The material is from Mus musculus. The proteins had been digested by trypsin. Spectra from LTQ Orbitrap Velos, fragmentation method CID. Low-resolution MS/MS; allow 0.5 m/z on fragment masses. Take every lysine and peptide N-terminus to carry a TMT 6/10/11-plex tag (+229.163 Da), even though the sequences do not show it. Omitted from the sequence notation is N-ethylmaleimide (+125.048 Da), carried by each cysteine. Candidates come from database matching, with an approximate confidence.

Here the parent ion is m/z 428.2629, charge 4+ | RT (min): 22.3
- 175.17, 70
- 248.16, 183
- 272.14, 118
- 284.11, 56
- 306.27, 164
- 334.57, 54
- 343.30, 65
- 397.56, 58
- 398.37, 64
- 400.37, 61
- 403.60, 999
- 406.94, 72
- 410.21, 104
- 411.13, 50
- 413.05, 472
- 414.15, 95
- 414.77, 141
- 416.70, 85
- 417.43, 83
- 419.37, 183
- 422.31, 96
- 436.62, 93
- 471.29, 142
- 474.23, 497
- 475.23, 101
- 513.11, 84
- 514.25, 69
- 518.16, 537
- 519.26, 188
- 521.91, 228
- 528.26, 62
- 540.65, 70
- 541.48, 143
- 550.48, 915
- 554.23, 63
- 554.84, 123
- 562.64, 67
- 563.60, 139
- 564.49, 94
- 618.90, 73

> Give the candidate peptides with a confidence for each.
KLQLTGHAMPR
Probability: 0.99
Competing matches: -

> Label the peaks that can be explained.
{"y1": 175.17, "y2": 272.14, "y5++": 306.27, "y6++": 334.57, "b7+++": 413.05, "b3++": 414.77, "b4++": 471.29, "y4": 474.23, "y4 isotope": 475.23, "b5++": 521.91, "b6-H2O++": 541.48, "b6++": 550.48, "y10++": 562.64, "b7++": 618.90}

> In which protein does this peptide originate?
Stromal interaction molecule 1 (Stim1, P70302), residues 156 to 166.

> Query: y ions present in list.
y1, y2, y4, y5, y6 and y10.

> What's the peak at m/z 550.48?
Ion b6++ is the peak at m/z 550.48: the first 6 residues (KLQLTG), charge 2+.

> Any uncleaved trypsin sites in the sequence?
missed=1; after K1.